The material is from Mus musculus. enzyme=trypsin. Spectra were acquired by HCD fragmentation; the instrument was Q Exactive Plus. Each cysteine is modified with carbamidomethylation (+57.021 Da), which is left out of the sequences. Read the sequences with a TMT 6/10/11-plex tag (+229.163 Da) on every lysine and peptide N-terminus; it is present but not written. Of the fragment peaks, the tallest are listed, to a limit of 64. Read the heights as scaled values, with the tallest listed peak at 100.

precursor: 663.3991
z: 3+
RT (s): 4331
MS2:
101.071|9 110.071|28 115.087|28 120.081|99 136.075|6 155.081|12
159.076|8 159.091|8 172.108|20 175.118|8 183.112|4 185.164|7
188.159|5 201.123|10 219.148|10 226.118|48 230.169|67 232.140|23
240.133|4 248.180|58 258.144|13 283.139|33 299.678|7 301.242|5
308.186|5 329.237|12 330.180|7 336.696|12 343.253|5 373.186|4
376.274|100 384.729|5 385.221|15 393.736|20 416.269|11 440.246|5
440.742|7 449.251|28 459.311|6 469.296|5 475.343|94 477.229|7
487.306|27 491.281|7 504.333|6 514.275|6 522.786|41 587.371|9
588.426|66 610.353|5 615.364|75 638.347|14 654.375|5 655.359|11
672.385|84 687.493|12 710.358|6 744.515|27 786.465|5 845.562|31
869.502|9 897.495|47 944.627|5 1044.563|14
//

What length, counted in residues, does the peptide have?
Residues: 15.

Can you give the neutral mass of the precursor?
Multiplying (m/z − 1.00728) by 3 gives a neutral mass of 1987.175 Da.

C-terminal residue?
Lysine (K)

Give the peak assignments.
376.274 [y1], 120.081 [Imm-F], 475.343 [y2], 672.385 [b5], 615.364 [b4], 230.169 [intact tag], 588.426 [y3], 226.118 [int PQ], 897.495 [b7], 283.139 [int QGP], 845.562 [y6], 744.515 [y5], 487.306 [b3], 1044.563 [b8], 258.144 [int VTG], 329.237 [b1], 155.081 [int GP], 687.493 [y4], 416.269 [b2], 655.359 [b5-NH3], 201.123 [int VT], 101.071 [Imm-Q], 869.502 [a7], 587.371 [a4], 159.076 [int SA], 459.311 [a3], 469.296 [b3-H2O], 944.627 [y7], 654.375 [b5-H2O], 301.242 [a1], 240.133 [int VTG-H2O], 183.112 [int VT-H2O], 373.186 [int PQF]

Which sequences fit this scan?
VSAQGPQFVTGVIVK [0.99]

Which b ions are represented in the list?
b1, b2, b3, b4, b5, b7 and b8.